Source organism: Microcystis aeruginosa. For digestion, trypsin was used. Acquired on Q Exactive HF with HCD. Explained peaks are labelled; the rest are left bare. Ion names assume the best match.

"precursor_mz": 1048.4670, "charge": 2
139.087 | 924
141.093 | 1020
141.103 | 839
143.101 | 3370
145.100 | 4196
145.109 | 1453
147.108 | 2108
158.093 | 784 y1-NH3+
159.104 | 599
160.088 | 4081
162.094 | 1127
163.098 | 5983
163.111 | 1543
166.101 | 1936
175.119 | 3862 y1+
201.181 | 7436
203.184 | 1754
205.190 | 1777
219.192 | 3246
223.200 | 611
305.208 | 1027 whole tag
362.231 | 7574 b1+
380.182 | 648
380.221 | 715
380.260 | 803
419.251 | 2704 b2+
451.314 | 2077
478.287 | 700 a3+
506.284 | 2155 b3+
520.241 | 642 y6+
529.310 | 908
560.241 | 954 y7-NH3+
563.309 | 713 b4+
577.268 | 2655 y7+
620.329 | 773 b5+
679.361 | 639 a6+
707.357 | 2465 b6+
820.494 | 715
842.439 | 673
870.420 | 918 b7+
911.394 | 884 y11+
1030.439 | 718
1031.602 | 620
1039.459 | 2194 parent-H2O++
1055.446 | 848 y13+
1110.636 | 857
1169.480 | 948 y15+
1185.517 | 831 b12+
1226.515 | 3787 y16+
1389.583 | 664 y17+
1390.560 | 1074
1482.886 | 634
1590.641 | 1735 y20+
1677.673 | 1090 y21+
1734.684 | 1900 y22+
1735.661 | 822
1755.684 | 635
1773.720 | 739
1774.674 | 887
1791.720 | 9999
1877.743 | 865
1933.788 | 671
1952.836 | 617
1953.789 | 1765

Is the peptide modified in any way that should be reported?
Yes, it bears an iTRAQ 8-plex tag on the N-terminus.

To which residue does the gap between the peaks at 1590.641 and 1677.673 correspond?
Observed 87.032, residue mass 87.032, matched to serine (S).

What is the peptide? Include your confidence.
[iTRAQ8plex]-GGSGGSYGGGGSGGGYGGGSGSR
Match confidence: 99%

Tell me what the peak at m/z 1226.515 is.
You are looking at y16+ at m/z 1226.515, which corresponds to the last 16 residues (GGGGSGGGYGGGSGSR), charge 1+.